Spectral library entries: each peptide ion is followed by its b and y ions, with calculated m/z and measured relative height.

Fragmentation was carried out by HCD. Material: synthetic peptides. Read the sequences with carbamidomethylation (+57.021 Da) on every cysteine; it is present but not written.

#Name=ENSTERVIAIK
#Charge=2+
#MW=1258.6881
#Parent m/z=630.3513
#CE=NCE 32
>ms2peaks
147.113   77 <y1>
244.093   9 <b2>
260.197   34 <y2>
331.125   2 <b3>
331.234   26 <y3>
359.162   3 <b6++>
408.696   7 <b7++>
444.318   5 <y4>
465.238   5 <b8++>
500.757   10 <b9++>
508.809   8 <y9++>
543.386   2 <y5>
565.830   17 <y10++>
699.488   6 <y6>
717.316   7 <b6>
816.385   18 <b7>
828.530   6 <y7>
1000.506   100 <b9>
1016.610   18 <y9>
1113.590   55 <b10>
1130.653   3 <y10>

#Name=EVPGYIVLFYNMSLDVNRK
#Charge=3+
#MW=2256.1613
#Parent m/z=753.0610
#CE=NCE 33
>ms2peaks
147.113   10 <y1>
229.118   33 <b2>
258.666   7 <y4++>
303.214   7 <y2>
316.180   3 <y5++>
372.722   6 <y6++>
416.238   12 <y7++>
417.257   22 <y3>
481.758   11 <y8++>
516.325   49 <y4>
538.779   17 <y9++>
620.311   38 <y10++>
631.352   58 <y5>
693.845   51 <y11++>
744.436   39 <y6>
750.387   50 <y12++>
799.922   64 <y13++>
831.468   100 <y7>
856.464   30 <y14++>
937.995   14 <y15++>
962.509   41 <y8>
966.506   31 <y16++>
1015.032   36 <y17++>
1076.552   60 <y9>
1239.615   52 <y10>
1386.683   47 <y11>
1499.767   28 <y12>
1598.836   9 <y13>

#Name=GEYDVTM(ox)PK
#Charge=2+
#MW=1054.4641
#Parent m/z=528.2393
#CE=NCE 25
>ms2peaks
147.113   1 <y1>
187.071   58 <b2>
244.166   28 <y2>
350.135   12 <b3>
391.201   15 <y3>
435.207   81 <y7++>
465.162   15 <b4>
492.249   72 <y4>
564.230   11 <b5>
591.317   62 <y5>
665.278   3 <b6>
706.344   96 <y6>
812.313   3 <b7>
869.407   100 <y7>

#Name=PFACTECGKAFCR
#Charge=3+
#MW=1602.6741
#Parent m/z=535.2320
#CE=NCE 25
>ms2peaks
175.119   3 <y1>
245.128   18 <b2>
316.166   6 <b3>
335.150   1 <y2>
369.689   1 <y6++>
449.705   7 <y7++>
476.196   2 <b4>
482.218   2 <y3>
514.226   2 <y8++>
553.255   9 <y4>
564.750   7 <y9++>
577.244   1 <b5>
644.765   23 <y10++>
680.284   100 <y11++>
706.286   2 <b6>
738.372   3 <y6>
753.818   54 <y12++>
898.402   2 <y7>
1027.445   1 <y8>

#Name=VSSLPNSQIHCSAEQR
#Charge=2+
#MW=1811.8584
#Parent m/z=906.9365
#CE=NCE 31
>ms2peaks
175.119   3 <y1>
187.108   3 <b2>
274.140   7 <b3>
303.178   13 <y2>
387.224   2 <b4>
432.220   1 <y3>
590.289   8 <y5>
608.280   6 <y10++>
665.302   5 <y11++>
713.828   100 <y12++>
750.320   20 <y6>
770.370   12 <y13++>
813.886   8 <y14++>
857.402   8 <y15++>
887.379   42 <y7>
1000.463   19 <y8>
1063.553   2 <b10>
1128.521   9 <y9>
1215.553   10 <y10>
1329.596   7 <y11>
1426.649   61 <y12>

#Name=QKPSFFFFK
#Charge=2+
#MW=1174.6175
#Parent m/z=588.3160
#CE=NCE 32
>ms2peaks
147.113   11 <y1>
294.181   15 <y2>
441.246   16 <b4>
460.239   17 <y7++>
524.287   3 <y8++>
588.314   14 <b5>
735.382   8 <b6>
822.419   12 <y6>
919.471   100 <y7>

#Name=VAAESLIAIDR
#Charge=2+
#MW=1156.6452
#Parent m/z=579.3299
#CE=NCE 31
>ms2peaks
171.113   95 <b2>
175.119   44 <y1>
242.150   42 <b3>
290.146   14 <y2>
294.179   1 <y5++>
371.193   10 <b4>
403.230   20 <y3>
458.759   1 <y8++>
474.267   77 <y4>
494.277   4 <y9++>
571.309   8 <b6>
587.351   89 <y5>
684.393   2 <b7>
700.435   43 <y6>
755.430   9 <b8>
787.467   100 <y7>
916.510   47 <y8>
987.547   93 <y9>
1058.584   30 <y10>

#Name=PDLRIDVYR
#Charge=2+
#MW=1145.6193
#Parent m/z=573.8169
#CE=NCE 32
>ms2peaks
175.119   6 <y1>
213.087   2 <b2>
437.251   9 <y3>
467.777   100 <y7++>
525.291   1 <y8++>
552.278   2 <y4>
665.362   3 <y5>
710.383   5 <b6>
809.452   2 <b7>
972.515   2 <b8>

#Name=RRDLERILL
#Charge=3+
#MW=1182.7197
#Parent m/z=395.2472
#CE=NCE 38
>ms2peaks
132.102   39 <y1>
157.108   34 <b2++>
214.622   100 <b3++>
245.186   11 <y2>
271.164   5 <b4++>
313.210   8 <b2>
335.685   45 <b5++>
413.736   16 <b6++>
428.236   5 <b3>
514.371   11 <y4>
541.320   3 <b4>
643.414   32 <y5>
670.363   16 <b5>
756.498   21 <y6>
871.525   5 <y7>

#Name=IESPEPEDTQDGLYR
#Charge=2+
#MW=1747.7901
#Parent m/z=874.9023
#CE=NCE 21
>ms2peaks
175.119   2 <y1>
243.134   9 <b2>
330.166   11 <b3>
338.182   4 <y2>
508.288   4 <y4>
556.261   20 <b5>
597.275   11 <y10++>
623.315   2 <y5>
710.323   92 <y12++>
751.373   2 <y6>
753.839   100 <y13++>
782.357   2 <b7>
818.360   5 <y14++>
852.421   6 <y7>
897.384   3 <b8>
967.448   4 <y8>
1193.543   34 <y10>
1241.517   2 <b11>
1322.586   2 <y11>
1411.622   1 <b13>
1419.639   9 <y12>
1506.671   5 <y13>

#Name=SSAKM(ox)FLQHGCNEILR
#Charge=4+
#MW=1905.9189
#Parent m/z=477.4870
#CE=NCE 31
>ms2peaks
175.071   14 <b2>
175.119   43 <y1>
201.147   2 <y3++>
261.123   2 <b5++>
288.203   100 <y2>
374.203   6 <b4>
401.287   67 <y3>
499.745   9 <y8++>
521.239   4 <b5>
523.758   3 <b9++>
530.330   12 <y4>
552.269   7 <b10++>
554.613   6 <y13+++>
578.292   6 <y14+++>
607.303   7 <y15+++>
620.317   3 <y10++>
632.284   12 <b11++>
668.307   16 <b6>
689.306   26 <b12++>
693.851   9 <y11++>
753.827   13 <b13++>
767.369   12 <y12++>
781.391   2 <b7>
804.403   5 <y6>
861.425   20 <y7>
910.451   2 <y15++>
998.484   6 <y8>

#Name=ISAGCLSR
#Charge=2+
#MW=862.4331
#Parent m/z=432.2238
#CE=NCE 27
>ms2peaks
175.119   7 <y1>
201.123   29 <b2>
262.151   3 <y2>
268.136   2 <y4++>
332.166   3 <y6++>
375.235   4 <y3>
375.682   3 <y7++>
535.266   7 <y4>
592.287   33 <y5>
663.324   77 <y6>
750.356   100 <y7>